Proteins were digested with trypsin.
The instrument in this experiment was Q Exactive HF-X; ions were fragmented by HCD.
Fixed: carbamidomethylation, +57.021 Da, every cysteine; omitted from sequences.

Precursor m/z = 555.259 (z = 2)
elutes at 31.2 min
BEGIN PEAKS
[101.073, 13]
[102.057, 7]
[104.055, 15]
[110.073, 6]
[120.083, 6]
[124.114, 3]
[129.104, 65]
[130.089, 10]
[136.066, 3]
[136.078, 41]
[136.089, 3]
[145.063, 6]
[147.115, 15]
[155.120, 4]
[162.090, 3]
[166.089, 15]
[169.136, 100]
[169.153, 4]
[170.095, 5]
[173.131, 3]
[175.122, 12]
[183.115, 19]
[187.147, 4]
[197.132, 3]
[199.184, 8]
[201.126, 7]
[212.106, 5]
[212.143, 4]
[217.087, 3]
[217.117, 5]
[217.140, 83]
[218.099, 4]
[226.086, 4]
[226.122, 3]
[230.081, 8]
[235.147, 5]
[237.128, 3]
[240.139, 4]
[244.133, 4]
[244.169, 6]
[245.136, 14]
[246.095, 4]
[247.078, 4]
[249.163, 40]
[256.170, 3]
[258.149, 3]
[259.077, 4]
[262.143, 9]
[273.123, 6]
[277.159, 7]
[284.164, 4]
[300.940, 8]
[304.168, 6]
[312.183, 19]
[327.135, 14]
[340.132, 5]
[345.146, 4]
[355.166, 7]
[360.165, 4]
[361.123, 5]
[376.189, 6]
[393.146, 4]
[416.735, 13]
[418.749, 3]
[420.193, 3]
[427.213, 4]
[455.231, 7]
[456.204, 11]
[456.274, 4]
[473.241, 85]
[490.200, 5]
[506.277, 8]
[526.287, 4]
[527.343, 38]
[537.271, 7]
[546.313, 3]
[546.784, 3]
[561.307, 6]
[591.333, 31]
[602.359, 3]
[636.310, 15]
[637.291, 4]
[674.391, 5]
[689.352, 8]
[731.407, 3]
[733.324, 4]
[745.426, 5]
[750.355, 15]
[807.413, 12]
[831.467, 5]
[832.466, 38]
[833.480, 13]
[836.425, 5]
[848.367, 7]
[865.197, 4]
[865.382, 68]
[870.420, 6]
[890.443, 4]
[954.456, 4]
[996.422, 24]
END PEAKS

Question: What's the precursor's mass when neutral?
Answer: (m/z − 1.00728) × 2 = 1108.503 Da.

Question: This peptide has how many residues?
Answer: Peptide length = 9 residues.

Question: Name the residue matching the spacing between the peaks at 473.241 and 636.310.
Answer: The peaks are 163.069 apart, matching tyrosine (Y) with residue mass 163.063.

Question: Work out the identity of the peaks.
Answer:
- y1 +K, 147.12
- y2 +D, 262.14
- y3 +N, 376.19
- y4 +P, 473.24
- y4^2, 237.13
- y5 +Y, 636.31
- y6 +N, 750.36
- y7 +D, 865.38
- y8 +M, 996.42
- b2 +LM, 245.14
- b3 +D, 360.17
- b7, 848.37
- y1-H2O, 129.10
- y1-NH3, 130.09
- y2-H2O, 244.13
- y4-H2O, 455.23
- y6-NH3, 733.32
- y8-NH3^2, 490.20
- b4-H2O, 456.20
- a2, 217.14
- int. PND, 327.14
- int. MDN, 361.12
- int. DNY, 393.15
- Imm-M, 104.06
- Imm-Y, 136.08

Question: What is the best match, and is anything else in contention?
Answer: LMDNYPNDK
ID confidence: 99%
Alternatives: none in contention
Probable second peptide in the scan: YISALKEER (2+), giving y1 175.12, b2 277.16, y2 304.17, y4 561.31, y5 674.39, y6 745.43, y7 832.47